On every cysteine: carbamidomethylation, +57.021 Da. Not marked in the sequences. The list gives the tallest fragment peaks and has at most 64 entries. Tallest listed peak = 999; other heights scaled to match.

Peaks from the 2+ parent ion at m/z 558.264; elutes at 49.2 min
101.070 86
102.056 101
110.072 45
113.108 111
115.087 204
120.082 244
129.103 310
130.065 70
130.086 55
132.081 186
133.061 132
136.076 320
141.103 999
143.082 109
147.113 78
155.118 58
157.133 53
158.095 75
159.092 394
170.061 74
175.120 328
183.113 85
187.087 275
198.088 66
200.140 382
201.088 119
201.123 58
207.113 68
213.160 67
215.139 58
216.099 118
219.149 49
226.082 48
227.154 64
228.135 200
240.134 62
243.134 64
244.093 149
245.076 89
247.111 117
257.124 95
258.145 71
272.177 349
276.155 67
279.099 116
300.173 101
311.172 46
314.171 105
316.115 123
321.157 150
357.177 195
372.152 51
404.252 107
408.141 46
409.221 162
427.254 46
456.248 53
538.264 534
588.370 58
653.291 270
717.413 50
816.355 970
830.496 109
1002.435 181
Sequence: LWYDEAYR
Chance of being right: 99%
Other contenders: none
Molecular formula: C53H70N12O15; Calculated monoisotopic mass: 1114.5084 Da; Explained intensity: 40%; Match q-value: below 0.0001; Precursor neutral mass: 1114.513 Da; Residues whose order the peaks leave open: A6-Y7
Assignments: imm E (102.056) | imm Y (136.076) | y1-NH3+ (158.095) | imm W (159.092) | y1+ (175.120) | a2+ (272.177) | b2+ (300.173) | internal DEA (316.115) | y2-NH3+ (321.157) | internal YDE (408.141) | y3+ (409.221) | y4+ (538.264) | y5+ (653.291) | y6+ (816.355) | y7+ (1002.435)
Probably mixed in: AALTNEQIIEAIKEK [z=3] - b2+ (143.082) | y1+ (147.113) | y2+ (276.155) | y3+ (404.252) | y5+ (588.370) | y6+ (717.413) | y7+ (830.496)

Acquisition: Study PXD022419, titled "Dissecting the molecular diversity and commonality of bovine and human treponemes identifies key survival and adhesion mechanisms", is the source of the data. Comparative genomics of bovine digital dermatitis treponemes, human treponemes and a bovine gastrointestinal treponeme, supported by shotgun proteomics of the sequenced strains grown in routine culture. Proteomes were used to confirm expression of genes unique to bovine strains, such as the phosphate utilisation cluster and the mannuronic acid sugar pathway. Recorded for this sample: material: cell pellet. Proteolysis: trypsin. The experiment used Q Exactive as its mass spectrometer.